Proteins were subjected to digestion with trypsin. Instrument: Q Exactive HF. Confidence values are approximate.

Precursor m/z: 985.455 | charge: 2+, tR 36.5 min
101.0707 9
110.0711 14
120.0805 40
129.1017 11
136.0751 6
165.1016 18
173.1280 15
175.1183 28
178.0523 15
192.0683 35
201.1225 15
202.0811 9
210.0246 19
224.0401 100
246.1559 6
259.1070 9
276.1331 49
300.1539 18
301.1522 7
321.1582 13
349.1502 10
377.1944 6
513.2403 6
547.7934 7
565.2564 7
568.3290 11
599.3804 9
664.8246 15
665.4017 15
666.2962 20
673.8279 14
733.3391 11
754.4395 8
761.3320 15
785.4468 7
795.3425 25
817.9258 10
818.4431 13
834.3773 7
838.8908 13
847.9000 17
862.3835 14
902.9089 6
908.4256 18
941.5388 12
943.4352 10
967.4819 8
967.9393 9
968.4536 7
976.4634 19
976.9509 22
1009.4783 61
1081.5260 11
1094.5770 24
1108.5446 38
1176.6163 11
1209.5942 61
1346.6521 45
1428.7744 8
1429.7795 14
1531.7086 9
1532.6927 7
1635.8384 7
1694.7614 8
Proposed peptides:
  FQYGQHTVTIETGMMAR: 0.90
PTMs: none
Molecular formula: C85H132N24O26S2
Theoretical neutral mass: 1968.9186 Da
Share of listed intensity explained: 57%
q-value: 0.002
Ions assigned: [(101.07, "Q immonium"), (110.07, "H immonium"), (120.08, "F immonium"), (136.08, "Y immonium"), (173.13, "internal-TV-CO"), (175.12, "y1"), (201.12, "internal-TV"), (246.16, "y2"), (259.11, "b2-NH3"), (276.13, "b2"), (349.15, "internal-QYG"), (377.19, "y3"), (565.26, "y5"), (664.82, "y12-H2O++"), (666.30, "y6"), (673.83, "y12++"), (733.34, "a6"), (761.33, "b6"), (795.34, "y7"), (838.89, "y15-H2O++"), (847.90, "y15++"), (862.38, "b7"), (908.43, "y8"), (943.44, "b8-H2O"), (976.46, "prec-H2O++"), (976.95, "prec-NH3++"), (1009.48, "y9"), (1108.54, "y10"), (1209.59, "y11"), (1346.65, "y12")]